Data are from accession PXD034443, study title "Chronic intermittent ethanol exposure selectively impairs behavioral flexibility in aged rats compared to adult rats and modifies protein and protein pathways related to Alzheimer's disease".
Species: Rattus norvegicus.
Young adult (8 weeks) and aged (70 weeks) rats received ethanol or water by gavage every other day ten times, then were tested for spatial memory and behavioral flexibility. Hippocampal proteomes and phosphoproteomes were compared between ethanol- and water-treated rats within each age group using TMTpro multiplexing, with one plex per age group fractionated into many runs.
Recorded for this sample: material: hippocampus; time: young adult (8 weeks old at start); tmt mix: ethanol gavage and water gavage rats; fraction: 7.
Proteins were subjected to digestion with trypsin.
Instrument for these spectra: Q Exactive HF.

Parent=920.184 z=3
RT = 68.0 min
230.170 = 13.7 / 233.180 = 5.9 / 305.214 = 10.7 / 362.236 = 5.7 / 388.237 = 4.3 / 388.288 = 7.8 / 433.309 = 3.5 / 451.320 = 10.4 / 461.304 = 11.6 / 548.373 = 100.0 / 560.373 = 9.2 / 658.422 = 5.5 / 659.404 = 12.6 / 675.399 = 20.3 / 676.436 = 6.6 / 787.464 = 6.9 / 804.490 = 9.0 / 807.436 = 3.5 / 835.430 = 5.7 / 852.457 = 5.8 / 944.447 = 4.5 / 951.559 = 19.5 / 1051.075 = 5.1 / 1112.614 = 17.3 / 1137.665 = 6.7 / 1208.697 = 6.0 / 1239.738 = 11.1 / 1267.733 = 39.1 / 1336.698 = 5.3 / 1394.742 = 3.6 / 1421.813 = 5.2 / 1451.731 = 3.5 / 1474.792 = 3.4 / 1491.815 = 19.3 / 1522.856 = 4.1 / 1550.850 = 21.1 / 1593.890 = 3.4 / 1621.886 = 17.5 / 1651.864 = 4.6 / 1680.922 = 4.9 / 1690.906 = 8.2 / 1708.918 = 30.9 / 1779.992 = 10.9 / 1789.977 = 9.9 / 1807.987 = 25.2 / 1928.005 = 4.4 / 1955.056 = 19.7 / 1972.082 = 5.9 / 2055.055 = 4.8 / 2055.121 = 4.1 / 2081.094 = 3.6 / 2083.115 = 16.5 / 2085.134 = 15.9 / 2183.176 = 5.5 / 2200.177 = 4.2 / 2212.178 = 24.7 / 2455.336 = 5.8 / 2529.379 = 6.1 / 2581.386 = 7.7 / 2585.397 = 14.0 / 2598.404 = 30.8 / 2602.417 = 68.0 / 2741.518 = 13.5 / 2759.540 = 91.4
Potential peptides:
* (+304.21)-GVVDC(+57.02)K(+304.21)PGEASVFQQPK(+304.21), probability 0.99
PTMs: a TMTpro tag on the N-terminus, carbamidomethylation on C5, a TMTpro tag on K6 and a TMTpro tag on K17
Molecular formula: C104[13C]21H203N25[15N]6O35S
Calculated mass: 2757.5305 Da
Share of listed intensity explained: 57%
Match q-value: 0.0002
Source protein: Exocyst complex component 2 (Exoc2, O54921)
Ion assignments: 305.214 -> cleaved tag | 362.236 -> b1+ | 433.309 -> a2+ | 451.320 -> y1+ | 461.304 -> b2+ | 548.373 -> y2+ | 560.373 -> b3+ | 658.422 -> y3-H2O+ | 659.404 -> y3-NH3+ | 675.399 -> b4+ | 676.436 -> y3+ | 787.464 -> y4-NH3+ | 804.490 -> y4+ | 807.436 -> a5+ | 835.430 -> b5+ | 951.559 -> y5+ | 1137.665 -> y7+ | 1208.697 -> y8+ | 1239.738 -> a6+ | 1267.733 -> b6+ | 1421.813 -> b8+ | 1474.792 -> y11-NH3+ | 1491.815 -> y11+ | 1522.856 -> a9+ | 1550.850 -> b9+ | 1593.890 -> a10+ | 1621.886 -> b10+ | 1680.922 -> a11+ | 1690.906 -> b11-H2O+ | 1708.918 -> b11+ | 1779.992 -> a12+ | 1789.977 -> b12-H2O+ | 1807.987 -> b12+ | 1955.056 -> b13+ | 2055.121 -> a14+ | 2083.115 -> b14+